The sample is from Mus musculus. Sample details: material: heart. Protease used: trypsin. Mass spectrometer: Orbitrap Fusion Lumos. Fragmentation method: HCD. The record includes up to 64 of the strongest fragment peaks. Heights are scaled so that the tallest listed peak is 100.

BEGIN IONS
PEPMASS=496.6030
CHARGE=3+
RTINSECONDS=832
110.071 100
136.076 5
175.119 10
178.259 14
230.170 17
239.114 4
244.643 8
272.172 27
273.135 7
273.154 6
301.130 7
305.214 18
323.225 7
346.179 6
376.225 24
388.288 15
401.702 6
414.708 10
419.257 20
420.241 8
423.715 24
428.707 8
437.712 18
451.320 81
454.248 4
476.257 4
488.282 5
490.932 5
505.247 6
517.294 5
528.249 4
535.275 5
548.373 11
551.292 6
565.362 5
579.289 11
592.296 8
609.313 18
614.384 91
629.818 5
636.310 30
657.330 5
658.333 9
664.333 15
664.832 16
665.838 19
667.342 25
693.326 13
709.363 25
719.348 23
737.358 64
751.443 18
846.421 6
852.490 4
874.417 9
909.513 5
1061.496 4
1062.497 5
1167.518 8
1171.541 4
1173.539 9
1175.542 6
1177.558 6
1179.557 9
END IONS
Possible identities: {"(tmtpro)-NC(cam)GTHYK(tmtpro)": "almost certain, 99%"}
Calculated monoisotopic mass: 1486.7848 Da; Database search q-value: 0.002; Observed mass: 1486.787 Da; Specificity: one end was not made by the enzyme; Stretches of unproven order: none
Ion assignments: 451.320 (y1); 614.384 (y2); 751.443 (y3); 376.225 (y3^2); 852.490 (y4); 909.513 (y5); 535.275 (y6^2); 419.257 (b1); 579.289 (b2); 636.310 (b3); 737.358 (b4); 874.417 (b5); 437.712 (b5^2); 719.348 (b4-H2O); 428.707 (b5-H2O^2); 551.292 (a2); 709.363 (a4); 846.421 (a5); 490.932 (prec-NH3^3); 239.114 (int(TH)); 273.135 (int(HY-CO)); 301.130 (int(HY)); 110.071 (Imm-H); 136.076 (Imm-Y); 305.214 (cleaved tag)